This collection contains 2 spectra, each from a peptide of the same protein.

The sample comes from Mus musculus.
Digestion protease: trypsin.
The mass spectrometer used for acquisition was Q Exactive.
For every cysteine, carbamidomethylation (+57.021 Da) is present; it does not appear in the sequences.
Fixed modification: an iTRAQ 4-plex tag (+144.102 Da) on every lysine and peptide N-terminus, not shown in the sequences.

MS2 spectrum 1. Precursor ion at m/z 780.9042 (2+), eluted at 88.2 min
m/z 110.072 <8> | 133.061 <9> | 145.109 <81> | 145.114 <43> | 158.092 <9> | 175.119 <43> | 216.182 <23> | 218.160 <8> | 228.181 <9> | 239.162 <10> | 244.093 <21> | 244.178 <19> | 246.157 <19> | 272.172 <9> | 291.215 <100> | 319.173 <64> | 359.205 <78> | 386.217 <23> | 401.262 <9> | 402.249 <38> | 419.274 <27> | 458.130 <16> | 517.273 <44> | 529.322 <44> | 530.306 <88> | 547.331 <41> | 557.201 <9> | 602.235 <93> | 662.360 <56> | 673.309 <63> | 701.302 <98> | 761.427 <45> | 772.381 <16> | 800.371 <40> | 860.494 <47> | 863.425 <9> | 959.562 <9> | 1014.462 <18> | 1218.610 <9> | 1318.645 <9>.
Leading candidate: VDY[Phospho]VVVDQQK
Confidence: almost certain, 99%
Competing matches: none
Marked peaks:
m/z 110.072 <8> (unassigned) | 133.061 <9> (unassigned) | 145.109 <81> (whole tag) | 145.114 <43> (unassigned) | 158.092 <9> (unassigned) | 175.119 <43> (unassigned) | 216.182 <23> (a1+) | 218.160 <8> (unassigned) | 228.181 <9> (unassigned) | 239.162 <10> (unassigned) | 244.093 <21> (internal-DQ) | 244.178 <19> (b1+) | 246.157 <19> (unassigned) | 272.172 <9> (unassigned) | 291.215 <100> (y1+) | 319.173 <64> (unassigned) | 359.205 <78> (b2+) | 386.217 <23> (unassigned) | 401.262 <9> (y2-H2O+) | 402.249 <38> (y2-NH3+) | 419.274 <27> (y2+) | 458.130 <16> (internal-DY[Phospho]V) | 517.273 <44> (unassigned) | 529.322 <44> (y3-H2O+) | 530.306 <88> (y3-NH3+) | 547.331 <41> (y3+) | 557.201 <9> (internal-DY[Phospho]VV) | 602.235 <93> (b3+) | 662.360 <56> (y4+) | 673.309 <63> (a4+) | 701.302 <98> (b4+) | 761.427 <45> (y5+) | 772.381 <16> (p-NH3++) | 800.371 <40> (b5+) | 860.494 <47> (y6+) | 863.425 <9> (unassigned) | 959.562 <9> (y7+) | 1014.462 <18> (b7+) | 1218.610 <9> (unassigned) | 1318.645 <9> (unassigned).

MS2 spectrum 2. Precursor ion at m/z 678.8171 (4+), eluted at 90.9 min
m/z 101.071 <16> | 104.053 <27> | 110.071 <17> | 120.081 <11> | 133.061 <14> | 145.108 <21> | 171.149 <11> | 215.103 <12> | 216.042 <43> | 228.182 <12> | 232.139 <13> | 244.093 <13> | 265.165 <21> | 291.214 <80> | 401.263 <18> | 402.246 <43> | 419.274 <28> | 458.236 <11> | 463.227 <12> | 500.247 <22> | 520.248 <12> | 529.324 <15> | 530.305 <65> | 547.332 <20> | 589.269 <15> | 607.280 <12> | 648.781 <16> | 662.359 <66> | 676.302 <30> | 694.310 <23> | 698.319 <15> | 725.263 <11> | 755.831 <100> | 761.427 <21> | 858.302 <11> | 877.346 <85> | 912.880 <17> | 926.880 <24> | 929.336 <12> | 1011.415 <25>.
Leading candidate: SSGSGSSMADERVDY[Phospho]VVVDQQK
Confidence: almost certain, 99%
Competing matches: none
Marked peaks:
m/z 101.071 <16> (Imm-Q) | 104.053 <27> (Imm-M) | 110.071 <17> (unassigned) | 120.081 <11> (unassigned) | 133.061 <14> (unassigned) | 145.108 <21> (whole tag) | 171.149 <11> (unassigned) | 215.103 <12> (internal-VD) | 216.042 <43> (Imm-Y(ph)) | 228.182 <12> (unassigned) | 232.139 <13> (b1+) | 244.093 <13> (internal-DQ) | 265.165 <21> (unassigned) | 291.214 <80> (y1+) | 401.263 <18> (y2-H2O+) | 402.246 <43> (y2-NH3+) | 419.274 <28> (y2+) | 458.236 <11> (unassigned) | 463.227 <12> (b4+) | 500.247 <22> (internal-DERV) | 520.248 <12> (b5+) | 529.324 <15> (y3-H2O+) | 530.305 <65> (y3-NH3+) | 547.332 <20> (y3+) | 589.269 <15> (b6-H2O+) | 607.280 <12> (b6+) | 648.781 <16> (b12++) | 662.359 <66> (y4+) | 676.302 <30> (b7-H2O+) | 694.310 <23> (b7+) | 698.319 <15> (b13++) | 725.263 <11> (unassigned) | 755.831 <100> (b14++) | 761.427 <21> (y5+) | 858.302 <11> (unassigned) | 877.346 <85> (b15++) | 912.880 <17> (unassigned) | 926.880 <24> (b16++) | 929.336 <12> (unassigned) | 1011.415 <25> (b10+).

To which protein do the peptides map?
GRB2-associated-binding protein 1 (Gab1, Q9QYY0).

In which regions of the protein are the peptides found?
SSGSGSSMADERVDYVVVDQQK (646-667), VDYVVVDQQK (658-667).

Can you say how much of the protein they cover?
Out of 695 residues, 22; that is 3%.